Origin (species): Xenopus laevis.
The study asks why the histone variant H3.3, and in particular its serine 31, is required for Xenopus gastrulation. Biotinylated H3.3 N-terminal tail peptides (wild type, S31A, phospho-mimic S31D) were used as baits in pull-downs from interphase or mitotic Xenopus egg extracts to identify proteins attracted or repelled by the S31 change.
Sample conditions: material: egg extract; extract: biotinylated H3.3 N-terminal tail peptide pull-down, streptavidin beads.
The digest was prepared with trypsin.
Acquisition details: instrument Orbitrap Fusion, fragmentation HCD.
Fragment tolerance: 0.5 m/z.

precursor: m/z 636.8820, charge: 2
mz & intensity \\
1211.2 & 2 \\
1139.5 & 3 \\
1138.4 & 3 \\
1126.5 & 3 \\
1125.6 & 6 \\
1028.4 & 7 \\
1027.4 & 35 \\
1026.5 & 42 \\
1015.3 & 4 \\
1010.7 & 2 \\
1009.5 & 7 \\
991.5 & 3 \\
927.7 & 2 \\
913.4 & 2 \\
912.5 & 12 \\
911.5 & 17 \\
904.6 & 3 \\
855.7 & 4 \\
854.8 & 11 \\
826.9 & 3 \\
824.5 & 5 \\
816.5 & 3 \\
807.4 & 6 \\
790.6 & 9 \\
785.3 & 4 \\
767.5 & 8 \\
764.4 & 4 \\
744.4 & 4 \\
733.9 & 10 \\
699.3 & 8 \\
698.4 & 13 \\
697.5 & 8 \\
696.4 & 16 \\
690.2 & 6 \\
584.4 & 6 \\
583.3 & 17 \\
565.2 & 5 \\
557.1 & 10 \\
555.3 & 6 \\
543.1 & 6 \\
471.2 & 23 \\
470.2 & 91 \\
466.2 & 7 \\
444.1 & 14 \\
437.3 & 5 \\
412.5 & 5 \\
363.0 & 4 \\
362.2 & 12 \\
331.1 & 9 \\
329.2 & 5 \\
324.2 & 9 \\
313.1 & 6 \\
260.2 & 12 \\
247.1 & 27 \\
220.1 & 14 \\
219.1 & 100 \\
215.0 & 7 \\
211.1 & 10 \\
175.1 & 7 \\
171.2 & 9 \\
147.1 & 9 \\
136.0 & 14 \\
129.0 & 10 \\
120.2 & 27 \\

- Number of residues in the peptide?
  Length: 11 residues.

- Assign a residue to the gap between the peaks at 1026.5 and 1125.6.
  For a gap of 99.1, the match is valine (V), with residue mass 99.1.

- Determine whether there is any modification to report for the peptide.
  None.

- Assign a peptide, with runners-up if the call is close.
  FVDSQLLPLIK
Probability: 0.99

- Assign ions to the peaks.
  [(129.0, "y1-H2O"), (147.1, "y1"), (219.1, "a2"), (247.1, "b2"), (260.2, "y2"), (362.2, "b3"), (363.0, "b3+i"), (470.2, "y4"), (471.2, "y4+i"), (583.3, "y5"), (584.4, "y5+i"), (690.2, "b6"), (696.4, "y6"), (697.5, "y6+i"), (785.3, "b7-H2O"), (807.4, "y7-NH3"), (824.5, "y7"), (911.5, "y8"), (912.5, "y8+i"), (1009.5, "y9-NH3"), (1026.5, "y9"), (1125.6, "y10")]